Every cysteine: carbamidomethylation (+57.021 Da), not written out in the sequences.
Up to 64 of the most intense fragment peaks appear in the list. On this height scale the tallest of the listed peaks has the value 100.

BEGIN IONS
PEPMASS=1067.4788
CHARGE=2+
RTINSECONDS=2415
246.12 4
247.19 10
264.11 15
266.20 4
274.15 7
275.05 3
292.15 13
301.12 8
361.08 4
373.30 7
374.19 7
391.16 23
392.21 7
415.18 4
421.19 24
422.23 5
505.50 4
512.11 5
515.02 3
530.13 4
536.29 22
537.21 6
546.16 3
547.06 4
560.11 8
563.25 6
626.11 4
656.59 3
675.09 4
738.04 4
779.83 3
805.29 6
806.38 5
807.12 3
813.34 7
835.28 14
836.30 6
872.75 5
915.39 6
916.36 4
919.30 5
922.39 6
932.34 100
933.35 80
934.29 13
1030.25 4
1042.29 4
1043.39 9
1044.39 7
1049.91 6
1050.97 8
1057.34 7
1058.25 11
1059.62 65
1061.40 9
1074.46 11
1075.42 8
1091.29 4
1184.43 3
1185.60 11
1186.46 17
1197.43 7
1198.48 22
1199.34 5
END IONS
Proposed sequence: QYVWNMDHQPPSDDFVR
Confidence: near certain
Mods: none
Formula: C95H132N26O29S
Calculated monoisotopic mass: 2132.9374 Da
Intensity explained: 49%
Protein: Uncharacterized protein YcbJ (ycbJ, P42242)
Position in protein: 113-129
Taxon: Bacillus subtilis
Precursor neutral mass: 2132.943 Da
Labelled peaks:
* 264.11 = a2
* 292.15 = b2
* 373.30 = b3-H2O
* 391.16 = b3
* 392.21 = b3 isotope
* 421.19 = y3
* 422.23 = y3 isotope
* 536.29 = y4
* 537.21 = y4 isotope
* 560.11 = b4-NH3
* 805.29 = b6-NH3
* 835.28 = y7
* 836.30 = y7 isotope
* 915.39 = y8-NH3
* 916.36 = y8-NH3 isotope
* 919.30 = b7-H2O
* 932.34 = y8
* 1043.39 = y9-NH3
* 1044.39 = y9-NH3 isotope
* 1057.34 = b8-NH3
* 1058.25 = precursor-H2O++
* 1074.46 = b8
* 1075.42 = b8 isotope
* 1184.43 = b9-H2O
* 1185.60 = b9-NH3
* 1197.43 = y10

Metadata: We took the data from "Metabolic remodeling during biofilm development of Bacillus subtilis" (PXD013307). The analysed material came from Bacillus subtilis subsp. subtilis NCIB 3610 = ATCC 6051 = DSM 10. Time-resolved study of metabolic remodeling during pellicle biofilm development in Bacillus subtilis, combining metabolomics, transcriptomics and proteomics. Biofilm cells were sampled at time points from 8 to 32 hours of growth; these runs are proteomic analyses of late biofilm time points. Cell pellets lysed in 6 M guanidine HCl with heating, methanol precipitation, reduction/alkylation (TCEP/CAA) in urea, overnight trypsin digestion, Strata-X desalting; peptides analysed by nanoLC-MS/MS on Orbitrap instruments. The sample: strain: NCIB 3610; material: pellicle biofilm cells; time: 28 h. Peptides were produced with trypsin as the protease. Spectra were acquired by HCD fragmentation. Fragment m/z values are accurate only to about 0.5.